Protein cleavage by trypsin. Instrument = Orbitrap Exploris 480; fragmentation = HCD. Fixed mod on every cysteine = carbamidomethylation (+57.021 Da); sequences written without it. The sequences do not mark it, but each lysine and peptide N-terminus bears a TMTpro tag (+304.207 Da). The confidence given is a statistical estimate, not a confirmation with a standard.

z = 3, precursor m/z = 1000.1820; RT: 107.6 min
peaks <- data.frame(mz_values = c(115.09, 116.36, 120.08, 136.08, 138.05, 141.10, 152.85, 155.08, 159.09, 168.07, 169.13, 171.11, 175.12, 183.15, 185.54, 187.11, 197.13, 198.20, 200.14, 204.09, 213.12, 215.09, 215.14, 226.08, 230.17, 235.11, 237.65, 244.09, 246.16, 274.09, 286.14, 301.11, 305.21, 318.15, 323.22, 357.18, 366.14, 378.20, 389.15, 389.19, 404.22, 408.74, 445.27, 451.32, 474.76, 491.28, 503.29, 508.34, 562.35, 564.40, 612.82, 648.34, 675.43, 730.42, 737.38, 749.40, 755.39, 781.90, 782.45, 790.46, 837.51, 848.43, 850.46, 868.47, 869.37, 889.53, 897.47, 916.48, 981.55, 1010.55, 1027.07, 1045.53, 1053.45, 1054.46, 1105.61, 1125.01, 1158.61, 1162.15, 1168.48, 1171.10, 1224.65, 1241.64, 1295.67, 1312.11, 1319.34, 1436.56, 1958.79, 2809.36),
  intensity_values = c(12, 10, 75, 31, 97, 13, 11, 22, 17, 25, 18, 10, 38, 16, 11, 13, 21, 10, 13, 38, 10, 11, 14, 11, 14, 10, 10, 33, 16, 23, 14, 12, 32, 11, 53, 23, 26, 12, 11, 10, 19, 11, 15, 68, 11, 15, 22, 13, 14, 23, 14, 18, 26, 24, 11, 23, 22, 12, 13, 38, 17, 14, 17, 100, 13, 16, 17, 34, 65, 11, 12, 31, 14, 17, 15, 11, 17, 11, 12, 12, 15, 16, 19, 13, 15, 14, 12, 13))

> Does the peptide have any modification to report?
Modified: yes (oxidation on M14).

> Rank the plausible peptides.
TFDSLIQDALDGLM[Oxidation]LEGENIVSAAR
Certainty: 99%

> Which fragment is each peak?
  120.08 imm. F
  175.12 y1
  246.16 y2
  286.14 int. LDG
  301.11 int. GEN
  305.21 intact tag
  318.15 int. GLM[Oxidation]
  357.18 int. IQD
  404.22 y4
  503.29 y5
  730.42 y7
  737.38 b4-H2O
  755.39 b4
  850.46 b5-H2O
  868.47 b5
  916.48 y9
  981.55 b6
  1045.53 y10
  1158.61 y11
  1224.65 b8
  1241.64 y12-CH4SO
  1295.67 b9

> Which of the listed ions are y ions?
y1, y2, y4, y5, y7, y9, y10 and y11.

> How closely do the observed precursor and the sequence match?
Taking 1000.1836 as the calculated m/z, the error equals -1.6 ppm.

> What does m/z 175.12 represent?
The identity of the m/z 175.12 peak is y1: the last residue (R), charge 1+.